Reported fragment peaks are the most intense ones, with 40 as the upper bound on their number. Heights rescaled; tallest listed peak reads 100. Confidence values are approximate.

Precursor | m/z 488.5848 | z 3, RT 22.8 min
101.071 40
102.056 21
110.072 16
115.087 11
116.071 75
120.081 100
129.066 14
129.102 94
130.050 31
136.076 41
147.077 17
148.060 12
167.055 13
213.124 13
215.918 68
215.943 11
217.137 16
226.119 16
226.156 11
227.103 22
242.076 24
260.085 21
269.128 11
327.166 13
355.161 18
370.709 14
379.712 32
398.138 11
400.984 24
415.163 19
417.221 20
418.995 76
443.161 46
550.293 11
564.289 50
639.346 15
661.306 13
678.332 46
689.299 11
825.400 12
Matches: {"(-17.03)-QKKAAEFNFRNQ": 0.90}
PTMs: cyclisation to pyroglutamate on the N-terminus; Theoretical neutral mass: 1462.7317 Da; Intensity explained: 34%; Backbone bonds with an ion: 5 of 11; Source protein: Troponin I (HERILL_LOCUS13438, A0A7R8V3H8); Location: 163-174; Organism: Hermetia illucens; Precursor neutral mass: 1462.733 Da
Fragment assignments: immonium Q = 101.07; immonium E = 102.06; immonium F = 120.08; y1-H2O = 129.07; y1-NH3 = 130.05; y1 = 147.08; y3 = 417.22; y4 = 564.29; b6 = 639.35; y5-NH3 = 661.31; y5 = 678.33; y6 = 825.40

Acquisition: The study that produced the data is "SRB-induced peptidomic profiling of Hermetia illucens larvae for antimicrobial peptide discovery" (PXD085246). Sample organism: Hermetia illucens. The study looks for antimicrobial peptides that black soldier fly larvae make when challenged with the sulfate-reducing bacterium Desulfovibrio vulgaris. Fifth-instar larvae injected with D. vulgaris were compared with untreated control larvae by peptidomics, and upregulated peptides were screened as antimicrobial candidates. Recorded for this sample: material: whole larvae; time: fifth-instar larvae, 24 h after challenge; treatment: untreated control; extract: 8 M urea lysate, ultrafiltration filtrate (peptides). These are peptides measured without any protease digest. Acquired on Q Exactive HF-X with HCD.